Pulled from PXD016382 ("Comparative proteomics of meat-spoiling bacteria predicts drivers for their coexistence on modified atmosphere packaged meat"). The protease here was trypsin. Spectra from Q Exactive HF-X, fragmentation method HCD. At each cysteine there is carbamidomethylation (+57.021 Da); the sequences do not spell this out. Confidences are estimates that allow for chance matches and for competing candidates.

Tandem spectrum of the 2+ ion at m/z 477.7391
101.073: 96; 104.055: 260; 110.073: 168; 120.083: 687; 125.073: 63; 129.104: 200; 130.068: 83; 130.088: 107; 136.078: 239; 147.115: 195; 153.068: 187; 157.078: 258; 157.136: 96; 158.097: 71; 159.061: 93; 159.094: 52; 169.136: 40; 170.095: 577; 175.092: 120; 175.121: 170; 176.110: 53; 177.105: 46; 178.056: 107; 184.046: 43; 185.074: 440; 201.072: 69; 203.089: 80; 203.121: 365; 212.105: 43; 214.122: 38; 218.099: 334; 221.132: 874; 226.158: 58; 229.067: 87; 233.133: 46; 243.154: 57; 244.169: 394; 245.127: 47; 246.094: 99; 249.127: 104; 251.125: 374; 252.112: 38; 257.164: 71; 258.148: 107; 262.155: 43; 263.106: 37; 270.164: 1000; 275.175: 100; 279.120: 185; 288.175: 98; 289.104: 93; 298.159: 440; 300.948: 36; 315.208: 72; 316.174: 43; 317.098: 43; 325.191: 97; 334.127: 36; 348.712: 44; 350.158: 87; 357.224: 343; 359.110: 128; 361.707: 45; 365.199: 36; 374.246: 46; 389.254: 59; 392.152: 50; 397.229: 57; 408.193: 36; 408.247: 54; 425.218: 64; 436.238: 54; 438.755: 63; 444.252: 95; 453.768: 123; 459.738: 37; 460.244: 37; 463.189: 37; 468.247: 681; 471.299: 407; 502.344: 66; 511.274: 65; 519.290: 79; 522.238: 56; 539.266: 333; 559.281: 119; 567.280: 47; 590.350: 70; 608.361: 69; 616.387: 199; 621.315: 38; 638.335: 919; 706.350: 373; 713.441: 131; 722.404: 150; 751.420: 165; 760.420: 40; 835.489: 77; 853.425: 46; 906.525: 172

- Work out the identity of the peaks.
  immonium F	120.08
y1-H2O	129.10
y1-NH3	130.09
y1	147.12
a2	221.13
y2-H2O	226.16
y2	244.17
b2	249.13
y3	315.21
y4	444.25
y5	559.28
y6	706.35
y7	853.43

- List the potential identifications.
  1. TFFDEAPK (99%)
Probably co-isolated: NMFMAINHPVQK (3+), giving b2 246.09, y2 275.18, y3 374.25, y4 471.30, y5 608.36, y6 722.40, y7 835.49, y8 906.53